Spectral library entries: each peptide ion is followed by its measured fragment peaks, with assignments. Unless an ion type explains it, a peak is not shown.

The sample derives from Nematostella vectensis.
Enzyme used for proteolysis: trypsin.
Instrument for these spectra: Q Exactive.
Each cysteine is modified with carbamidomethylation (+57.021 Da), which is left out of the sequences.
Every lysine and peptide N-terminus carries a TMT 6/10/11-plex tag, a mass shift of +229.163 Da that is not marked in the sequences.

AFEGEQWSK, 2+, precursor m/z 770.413
101.071 3 imm Q
102.055 1 imm E
120.081 5 imm F
159.091 4 imm W
230.169 100 intact tag
273.211 22 a(1)
277.117 2 internal FE
301.206 38 b(1)
315.129 2 internal GEQ
376.274 32 y(1)
420.280 7 a(2)
448.274 18 b(2)
463.306 28 y(2)
549.321 8 a(3)
577.316 25 b(3)
634.337 7 b(4)
649.384 23 y(3)
735.384 11 a(5)
759.433 1 y(4)-H2O
760.415 5 y(4)-NH3
763.379 27 b(5)
777.442 15 y(4)
863.443 7 a(6)
891.437 29 b(6)
906.484 4 y(5)
963.505 25 y(6)
1049.523 8 a(7)
1074.534 3 y(7)-H2O
1077.517 12 b(7)
1092.549 13 y(7)
1146.537 1 b(8)-H2O
1164.549 10 b(8)
1222.589 1 y(8)-NH3
1239.615 19 y(8)
P(correct): 0.99